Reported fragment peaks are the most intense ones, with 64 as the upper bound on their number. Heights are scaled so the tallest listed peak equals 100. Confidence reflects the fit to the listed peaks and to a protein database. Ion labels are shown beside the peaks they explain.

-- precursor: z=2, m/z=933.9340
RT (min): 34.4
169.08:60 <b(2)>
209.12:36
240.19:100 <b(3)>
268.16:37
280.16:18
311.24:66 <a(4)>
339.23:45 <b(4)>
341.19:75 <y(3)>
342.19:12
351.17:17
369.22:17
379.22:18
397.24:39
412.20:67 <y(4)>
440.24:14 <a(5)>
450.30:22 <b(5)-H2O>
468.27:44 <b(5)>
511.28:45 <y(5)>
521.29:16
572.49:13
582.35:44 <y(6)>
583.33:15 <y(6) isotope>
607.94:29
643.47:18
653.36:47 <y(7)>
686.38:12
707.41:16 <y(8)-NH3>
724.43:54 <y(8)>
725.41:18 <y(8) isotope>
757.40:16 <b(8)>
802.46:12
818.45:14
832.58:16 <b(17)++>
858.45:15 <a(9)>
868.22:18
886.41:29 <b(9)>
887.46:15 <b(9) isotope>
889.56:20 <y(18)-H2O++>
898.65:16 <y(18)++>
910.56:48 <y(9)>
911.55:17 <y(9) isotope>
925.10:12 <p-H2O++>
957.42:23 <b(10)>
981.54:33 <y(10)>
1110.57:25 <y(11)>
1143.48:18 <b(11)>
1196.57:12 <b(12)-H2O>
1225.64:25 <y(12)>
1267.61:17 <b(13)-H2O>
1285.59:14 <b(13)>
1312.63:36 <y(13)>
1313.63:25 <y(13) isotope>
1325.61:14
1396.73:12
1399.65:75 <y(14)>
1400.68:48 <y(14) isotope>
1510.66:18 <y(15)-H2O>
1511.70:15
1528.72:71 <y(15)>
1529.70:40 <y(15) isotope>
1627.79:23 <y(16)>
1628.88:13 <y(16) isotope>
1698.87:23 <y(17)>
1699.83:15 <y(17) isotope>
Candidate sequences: {"APAVESSDEAWAAAVAHAN": 0.99}
Modified residues: none | Formula: C80H119N23O29 | Theoretical neutral mass: 1865.8544 Da | Share of listed intensity explained: 80% | Cleavages seen: 17 of 18 | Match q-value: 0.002 | Residues whose order the peaks leave open: A18-N19

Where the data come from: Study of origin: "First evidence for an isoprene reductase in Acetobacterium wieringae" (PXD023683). Recorded for this sample: organism: enrichment culture (Acetobacterium wieringae and Comamonas sp.); material: cells; medium: H2/bicarbonate minimal medium; treatment: isoprene; time: 10 days. Enzyme used for proteolysis: trypsin. Instrument used: Orbitrap Fusion Lumos. Fragmentation used: HCD. The fragment scans are low resolution (about ±0.5 m/z).